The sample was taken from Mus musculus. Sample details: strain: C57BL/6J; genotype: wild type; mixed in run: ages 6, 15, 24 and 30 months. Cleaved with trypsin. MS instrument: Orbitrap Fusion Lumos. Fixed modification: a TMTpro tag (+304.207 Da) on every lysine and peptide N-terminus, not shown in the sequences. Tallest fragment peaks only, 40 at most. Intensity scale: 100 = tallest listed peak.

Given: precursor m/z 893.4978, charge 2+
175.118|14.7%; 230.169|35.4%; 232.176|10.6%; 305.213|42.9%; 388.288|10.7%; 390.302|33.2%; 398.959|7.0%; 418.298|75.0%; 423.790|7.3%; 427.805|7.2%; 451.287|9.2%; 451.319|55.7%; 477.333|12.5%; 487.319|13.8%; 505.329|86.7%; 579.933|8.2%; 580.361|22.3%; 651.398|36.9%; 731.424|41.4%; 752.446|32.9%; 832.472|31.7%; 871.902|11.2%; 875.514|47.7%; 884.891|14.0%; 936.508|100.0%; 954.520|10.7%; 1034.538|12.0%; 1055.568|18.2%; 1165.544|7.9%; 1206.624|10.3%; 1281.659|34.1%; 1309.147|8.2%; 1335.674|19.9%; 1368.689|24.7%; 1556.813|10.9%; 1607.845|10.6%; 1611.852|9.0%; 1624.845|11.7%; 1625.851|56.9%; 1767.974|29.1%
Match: LSPETW[+15.9949]TAEK (prob. 0.90)
Modified residues: oxidation on W6
Theoretical neutral mass: 1784.9806 Da
Explained intensity: 69%
Cleavages seen: 8 of 9
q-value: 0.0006
Species: Mus musculus
Observed mass: 1784.981 Da
Residues the ladder does not order: P3-E4
Fragment annotation: 451.319 is y1; 580.361 is y2; 651.398 is y3; 752.446 is y4; 954.520 is y5; 1055.568 is y6; 1281.659 is y8; 1368.689 is y9; 418.298 is b1; 505.329 is b2; 731.424 is b4; 832.472 is b5; 1034.538 is b6; 1206.624 is b8; 1335.674 is b9; 936.508 is y5-H2O; 487.319 is b2-H2O; 390.302 is a1; 477.333 is a2; 305.213 is whole tag